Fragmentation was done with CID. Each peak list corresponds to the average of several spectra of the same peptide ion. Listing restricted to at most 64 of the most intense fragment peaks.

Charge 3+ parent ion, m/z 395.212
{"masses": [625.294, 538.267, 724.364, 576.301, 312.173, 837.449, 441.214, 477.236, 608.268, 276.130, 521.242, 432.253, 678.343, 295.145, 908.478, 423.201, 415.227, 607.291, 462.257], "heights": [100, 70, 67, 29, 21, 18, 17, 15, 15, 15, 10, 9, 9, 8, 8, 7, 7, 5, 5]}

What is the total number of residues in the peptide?
Number of residues: 11.

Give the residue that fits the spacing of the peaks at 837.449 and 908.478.
The interval measures 71.029 and matches alanine (A), residue mass 71.037.

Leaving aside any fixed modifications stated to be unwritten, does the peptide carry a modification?
No reportable modification.

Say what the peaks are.
mz,ion
276.130,b3
295.145,y2-NH3
312.173,y2
423.201,y3-H2O
441.214,y3
521.242,y4-NH3
538.267,y4
607.291,y5-H2O
608.268,y5-NH3
625.294,y5
724.364,y6
837.449,y7
908.478,y8

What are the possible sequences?
1) FGAALVSPEHR (0.99)

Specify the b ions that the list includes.
b3.